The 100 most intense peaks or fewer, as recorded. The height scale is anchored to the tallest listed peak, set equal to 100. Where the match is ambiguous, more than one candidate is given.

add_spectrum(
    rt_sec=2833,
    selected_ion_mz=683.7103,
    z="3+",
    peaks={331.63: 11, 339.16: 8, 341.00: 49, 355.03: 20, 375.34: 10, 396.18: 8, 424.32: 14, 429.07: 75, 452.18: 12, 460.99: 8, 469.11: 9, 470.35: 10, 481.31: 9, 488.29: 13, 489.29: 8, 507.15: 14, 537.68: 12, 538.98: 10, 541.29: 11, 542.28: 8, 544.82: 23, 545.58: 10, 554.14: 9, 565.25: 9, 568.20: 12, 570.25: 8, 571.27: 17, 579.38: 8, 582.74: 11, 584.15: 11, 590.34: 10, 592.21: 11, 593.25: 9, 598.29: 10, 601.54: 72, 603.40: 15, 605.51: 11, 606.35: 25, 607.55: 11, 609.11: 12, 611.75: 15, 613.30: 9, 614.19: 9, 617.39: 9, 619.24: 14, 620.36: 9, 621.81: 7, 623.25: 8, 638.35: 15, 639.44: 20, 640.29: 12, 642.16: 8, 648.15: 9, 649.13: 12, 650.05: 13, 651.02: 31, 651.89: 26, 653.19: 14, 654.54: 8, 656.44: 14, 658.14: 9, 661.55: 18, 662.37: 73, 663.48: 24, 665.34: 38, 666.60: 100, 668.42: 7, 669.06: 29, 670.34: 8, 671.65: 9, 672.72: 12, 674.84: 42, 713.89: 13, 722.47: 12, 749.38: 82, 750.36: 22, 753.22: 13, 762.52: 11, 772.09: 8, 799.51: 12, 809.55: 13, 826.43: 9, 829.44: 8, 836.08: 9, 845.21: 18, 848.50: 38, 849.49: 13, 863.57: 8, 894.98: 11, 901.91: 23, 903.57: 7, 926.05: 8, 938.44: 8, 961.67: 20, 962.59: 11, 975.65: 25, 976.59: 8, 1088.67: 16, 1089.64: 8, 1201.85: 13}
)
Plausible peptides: {"[Gln->pyro-Glu]-QLGPQVQQIILVSPM[Oxidation]GVSR": "99%"}
Monoisotopic mass: 2048.1088 Da; Intensity explained: 32%; Bonds covered: 9 of 18; Precursor neutral mass: 2048.109 Da
Fragment ions: y_5 565.25, y_6 662.37, y_7 749.38, y_8 848.50, y_9²⁺ 481.31, y_13²⁺ 722.47, y_14²⁺ 772.09, b_6 606.35, b_9 975.65, b_9²⁺ 488.29, b_10 1088.67, b_10²⁺ 544.82, b_11²⁺ 601.54, b_12²⁺ 651.02, b_16²⁺ 845.21, y_15²⁺ or b_16-H2O²⁺ 836.08, b_6 13C 607.55, y_6 13C 663.48, y_7 13C 750.36, y_8 13C 849.49, b_9 13C 976.59, b_10 13C 1089.64

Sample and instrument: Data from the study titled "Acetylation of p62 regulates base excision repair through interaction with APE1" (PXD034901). Organism(s): Homo sapiens. Sample conditions: material: cells; genotype: Flag-p62 K264Q (acetylation-mimic) expression; treatment: pull-down bait Flag-p62-K264Q; extract: Flag-M2 affinity purification. The sample was digested using trypsin. Instrument: LTQ Orbitrap Elite, CID. Fragment tolerance: 0.5 m/z.